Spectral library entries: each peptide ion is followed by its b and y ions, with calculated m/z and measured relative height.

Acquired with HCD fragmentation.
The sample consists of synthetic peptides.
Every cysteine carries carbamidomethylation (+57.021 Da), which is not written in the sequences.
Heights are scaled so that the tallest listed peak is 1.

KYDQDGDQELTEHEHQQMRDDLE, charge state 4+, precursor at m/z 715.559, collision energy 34
mass=148.060;height=1.00 y1,
mass=261.145;height=0.11 y2,
mass=292.166;height=0.20 b2,
mass=407.193;height=0.29 b3,
mass=411.667;height=0.08 b7²⁺,
mass=535.251;height=0.19 b4,
mass=540.217;height=0.12 b9²⁺,
mass=586.262;height=0.18 y9²⁺,
mass=647.283;height=0.24 b11²⁺,
mass=647.299;height=0.24 y5,
mass=650.278;height=0.29 b5,
mass=650.783;height=0.09 y10²⁺,
mass=707.299;height=0.26 b6,
mass=719.312;height=0.72 y11²⁺,
mass=778.340;height=0.25 y6,
mass=783.834;height=0.22 y12²⁺,
mass=822.326;height=0.87 b7,
mass=834.358;height=0.68 y13²⁺,
mass=890.900;height=0.47 y14²⁺,
mass=906.399;height=0.37 y7,
mass=950.385;height=0.30 b8,
mass=955.421;height=0.35 y15²⁺,
mass=1034.457;height=0.37 y8,
mass=1079.428;height=0.24 b9,
mass=1105.474;height=0.11 y18²⁺,
mass=1171.516;height=0.48 y9,
mass=1300.559;height=0.19 y10

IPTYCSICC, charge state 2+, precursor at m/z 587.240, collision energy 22
mass=179.048;height=0.72 y1,
mass=339.079;height=1.00 y2,
mass=635.286;height=0.07 b5,
mass=722.318;height=0.19 b6,
mass=835.402;height=0.59 b7,
mass=995.432;height=0.45 b8

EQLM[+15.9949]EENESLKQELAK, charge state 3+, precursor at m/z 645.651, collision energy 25
mass=147.113;height=0.02 y1,
mass=218.150;height=0.02 y2,
mass=258.108;height=0.14 b2,
mass=331.234;height=0.02 y3,
mass=358.719;height=0.01 y6²⁺,
mass=371.193;height=0.04 b3,
mass=415.261;height=0.01 y7²⁺,
mass=458.777;height=0.05 y8²⁺,
mass=518.228;height=0.01 b4,
mass=523.298;height=0.03 y9²⁺,
mass=580.320;height=0.14 y10²⁺,
mass=588.335;height=0.02 y5,
mass=644.841;height=0.35 y11²⁺,
mass=709.362;height=0.90 y12²⁺,
mass=716.430;height=0.02 y6,
mass=782.880;height=1.00 y13²⁺,
mass=839.422;height=0.86 y14²⁺,
mass=894.920;height=0.02 b15²⁺,
mass=916.546;height=0.01 y8,
mass=1045.589;height=0.01 y9,
mass=1347.610;height=0.01 b11

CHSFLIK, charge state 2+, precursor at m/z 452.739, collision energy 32
mass=147.113;height=1.00 y1,
mass=260.197;height=0.37 y2,
mass=266.602;height=0.01 b4²⁺,
mass=298.097;height=0.87 b2,
mass=323.144;height=0.01 b5²⁺,
mass=372.724;height=0.39 y6²⁺,
mass=373.281;height=0.08 y3,
mass=385.129;height=0.26 b3,
mass=520.349;height=0.07 y4,
mass=532.197;height=0.54 b4,
mass=607.381;height=0.50 y5,
mass=645.281;height=0.86 b5,
mass=744.440;height=0.09 y6,
mass=758.365;height=0.12 b6

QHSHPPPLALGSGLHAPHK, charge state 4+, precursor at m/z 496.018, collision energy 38
mass=147.113;height=0.60 y1,
mass=266.125;height=0.21 b2,
mass=284.172;height=0.52 y2,
mass=294.138;height=0.06 b5²⁺,
mass=295.164;height=0.13 y5²⁺,
mass=342.664;height=0.05 b6²⁺,
mass=353.157;height=0.16 b3,
mass=381.224;height=1.00 y3,
mass=391.191;height=0.04 b7²⁺,
mass=423.733;height=0.05 y8²⁺,
mass=452.262;height=0.46 y4,
mass=483.251;height=0.06 b9²⁺,
mass=490.216;height=0.30 b4,
mass=508.785;height=0.16 y10²⁺,
mass=544.304;height=0.18 y11²⁺,
mass=587.268;height=0.13 b5,
mass=589.320;height=0.30 y5,
mass=600.846;height=0.10 y12²⁺,
mass=618.336;height=0.05 y18³⁺,
mass=649.372;height=0.06 y13²⁺,
mass=697.899;height=0.17 y14²⁺,
mass=759.426;height=0.12 y7,
mass=903.480;height=0.48 y9,
mass=1016.564;height=0.24 y10,
mass=1087.601;height=0.16 y11

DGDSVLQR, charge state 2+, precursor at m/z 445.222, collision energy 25
mass=173.056;height=0.28 b2,
mass=175.119;height=0.16 y1,
mass=258.169;height=0.01 y4²⁺,
mass=288.083;height=0.30 b3,
mass=301.685;height=0.02 y5²⁺,
mass=303.178;height=0.26 y2,
mass=359.198;height=0.02 y6²⁺,
mass=375.115;height=0.13 b4,
mass=387.709;height=0.01 y7²⁺,
mass=416.262;height=1.00 y3,
mass=474.183;height=0.06 b5,
mass=515.330;height=0.38 y4,
mass=587.267;height=0.02 b6,
mass=602.362;height=0.64 y5,
mass=715.326;height=0.01 b7,
mass=717.389;height=0.27 y6,
mass=774.410;height=0.03 y7

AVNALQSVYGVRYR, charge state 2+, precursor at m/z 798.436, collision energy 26
mass=175.119;height=0.72 y1,
mass=285.156;height=0.47 b3,
mass=338.182;height=0.42 y2,
mass=356.193;height=1.00 b4,
mass=469.277;height=0.23 b5,
mass=713.383;height=0.59 y12²⁺,
mass=783.436;height=0.24 b8,
mass=813.437;height=0.40 y6,
mass=999.537;height=0.23 y8,
mass=1127.596;height=0.21 y9,
mass=1258.690;height=0.16 b12,
mass=1421.754;height=0.41 b13

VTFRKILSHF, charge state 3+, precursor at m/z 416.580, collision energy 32
mass=166.086;height=0.56 y1,
mass=201.123;height=0.11 b2,
mass=303.145;height=0.41 y2,
mass=390.177;height=0.18 y3,
mass=450.774;height=0.21 y7²⁺,
mass=503.261;height=0.14 y4,
mass=524.309;height=0.37 y8²⁺,
mass=541.827;height=0.07 b9²⁺,
mass=574.832;height=1.00 y9²⁺,
mass=632.388;height=0.08 b5,
mass=745.472;height=0.05 b6